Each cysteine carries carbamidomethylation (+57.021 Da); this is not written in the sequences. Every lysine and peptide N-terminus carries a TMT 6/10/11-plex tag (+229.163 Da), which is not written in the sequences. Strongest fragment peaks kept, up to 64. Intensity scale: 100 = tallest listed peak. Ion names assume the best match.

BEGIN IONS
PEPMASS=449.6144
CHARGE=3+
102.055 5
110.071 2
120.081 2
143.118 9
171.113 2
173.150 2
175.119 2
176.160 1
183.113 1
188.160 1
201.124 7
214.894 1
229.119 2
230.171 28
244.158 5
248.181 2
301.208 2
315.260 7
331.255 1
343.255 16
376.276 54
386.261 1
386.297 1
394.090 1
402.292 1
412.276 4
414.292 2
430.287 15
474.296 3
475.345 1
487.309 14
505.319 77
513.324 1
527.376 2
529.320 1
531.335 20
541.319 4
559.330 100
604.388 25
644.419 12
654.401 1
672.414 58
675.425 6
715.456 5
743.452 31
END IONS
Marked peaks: 376.276 [y1], 505.319 [y2], 604.388 [y3], 675.425 [y4], 343.255 [b1], 430.287 [b2], 559.330 [b3], 672.414 [b4], 743.452 [b5], 487.309 [y2-H2O], 244.158 [y2-H2O++], 412.276 [b2-H2O], 541.319 [b3-H2O], 654.401 [b4-H2O], 315.260 [a1], 402.292 [a2], 531.335 [a3], 644.419 [a4], 715.456 [a5], 143.118 [int(AV-CO)], 171.113 [int(AV)], 201.124 [int(VE-CO)], 229.119 [int(VE)], 102.055 [imm(E)], 230.171 [whole tag]
Proposed sequence: LSELAVEK [high]
Mods: only the fixed ones | Molecular formula: C55[13C]8H109N11[15N]2O18 | Error: -0.7 ppm | Cleavages seen: 7 of 7 | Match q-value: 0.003 | Source protein: WD repeat and HMG-box DNA-binding protein 1 (WDHD1, O75717)

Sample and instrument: The sample was taken from Homo sapiens. Experimental condition: strain: iPSC line with NKX2-1 GFP and SFTPC tdTomato reporters; material: iPSC-derived alveolar epithelial type 2 cells; genotype: doxycycline-inducible KRAS G12D in AAVS1; extract: whole proteome; tmt mix: doxycycline vs vehicle. The protein sample was treated with trypsin for digestion. What were the spectra measured on? Q Exactive HF-X. Where isotope peaks gave a fragment's charge, it was converted to its singly charged m/z.